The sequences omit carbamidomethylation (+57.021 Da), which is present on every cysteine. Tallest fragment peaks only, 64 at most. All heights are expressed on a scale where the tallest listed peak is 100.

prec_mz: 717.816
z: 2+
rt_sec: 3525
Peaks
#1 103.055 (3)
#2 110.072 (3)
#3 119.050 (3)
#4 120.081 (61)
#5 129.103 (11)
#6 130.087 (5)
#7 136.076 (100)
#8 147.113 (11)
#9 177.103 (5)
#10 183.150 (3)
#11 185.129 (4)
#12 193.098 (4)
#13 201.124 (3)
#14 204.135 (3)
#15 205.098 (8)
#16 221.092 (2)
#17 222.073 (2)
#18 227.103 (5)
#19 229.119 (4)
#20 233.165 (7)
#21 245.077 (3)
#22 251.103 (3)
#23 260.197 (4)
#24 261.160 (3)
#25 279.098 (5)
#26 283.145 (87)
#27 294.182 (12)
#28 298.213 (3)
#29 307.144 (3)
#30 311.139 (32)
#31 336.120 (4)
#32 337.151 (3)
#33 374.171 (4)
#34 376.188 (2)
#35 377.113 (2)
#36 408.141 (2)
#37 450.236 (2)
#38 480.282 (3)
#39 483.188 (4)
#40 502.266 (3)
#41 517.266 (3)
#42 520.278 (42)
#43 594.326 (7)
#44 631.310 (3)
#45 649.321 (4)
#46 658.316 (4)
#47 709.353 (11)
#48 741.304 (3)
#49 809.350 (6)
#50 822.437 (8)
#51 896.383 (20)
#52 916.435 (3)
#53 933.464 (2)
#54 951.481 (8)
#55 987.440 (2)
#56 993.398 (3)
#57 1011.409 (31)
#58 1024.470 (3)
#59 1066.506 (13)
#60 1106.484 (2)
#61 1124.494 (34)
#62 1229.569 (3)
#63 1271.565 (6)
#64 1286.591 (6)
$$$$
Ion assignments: 147.113 y_1 +K, 294.182 y_2 +F, 520.278 y_4 +PE, 649.321 y_5 +E, 809.350 y_6 +C, 896.383 y_7 +S, 1011.409 y_8 +D, 1124.494 y_9 +L, 1271.565 y_10 +F, 311.139 b_2 +YF, 129.103 y_1-H2O, 130.087 y_1-NH3, 502.266 y_4-H2O, 631.310 y_5-H2O, 993.398 y_8-H2O, 1106.484 y_9-H2O, 283.145 a_2, 201.124 internal-LD-CO, 227.103 internal-EP, 229.119 internal-LD, 233.165 internal-FL-CO, 261.160 internal-FL, 374.171 internal-PEF, 376.188 internal-FLD, 377.113 internal-SCE, 120.081 imm F, 136.076 imm Y
Ranked matches:
#1 YFLDSCEPEFK	99%
Modifications: only the fixed ones
Formula: C66H91N13O21S
Matched intensity: 77%
Backbone bonds with an ion: 9 of 10
Measured neutral mass: 1433.617 Da
Another precursor seems to contribute: FGYDEIDNGYLK, charge 2, m/z 717.33; its peaks: 205.098 b_2, 260.197 y_2, 480.282 y_4, 483.188 b_4, 594.326 y_5, 709.353 y_6, 822.437 y_7, 951.481 y_8, 1066.506 y_9, 1229.569 y_10, 1286.591 y_11

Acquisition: The sample under study is from Homo sapiens. Experimental condition: material: kidney tissue; method: LC-MS/MS, Q Exactive HF. Fragmentation used: HCD.